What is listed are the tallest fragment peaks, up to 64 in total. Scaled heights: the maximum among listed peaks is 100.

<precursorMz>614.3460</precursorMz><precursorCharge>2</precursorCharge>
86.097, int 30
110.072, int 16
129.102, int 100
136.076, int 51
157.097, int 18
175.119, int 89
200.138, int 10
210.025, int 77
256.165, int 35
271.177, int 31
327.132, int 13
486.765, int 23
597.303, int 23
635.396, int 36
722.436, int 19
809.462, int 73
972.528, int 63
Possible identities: {"VGVYSSPHLLR": 0.99}
Modifications: none
Chemical formula: C56H90N16O15
Bonds covered: 6 of 10
Protein's organism: Pseudomonas putida
Residues the ladder does not order: V1-G2, P7-L10
Peak labels: 129.102 = a2, 175.119 = y1, 809.462 = y7, 972.528 = y8, 136.076 = immonium Y, 635.396 = y5, 256.165 = b3, 271.177 = y2-NH3, 86.097 = immonium L/I, 486.765 = y8++, 722.436 = y6, 157.097 = b2, 110.072 = immonium H

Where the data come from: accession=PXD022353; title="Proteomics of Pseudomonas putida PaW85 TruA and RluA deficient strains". This one is from Pseudomonas putida KT2440. The sample: strain: PaW85 (KT2440 isogenic); material: whole cells; genotype: truA deletion; medium: M9 glucose + casamino acids; time: mid-log phase. The peptides result from digestion with trypsin. Note that the instrument was LTQ Orbitrap XL.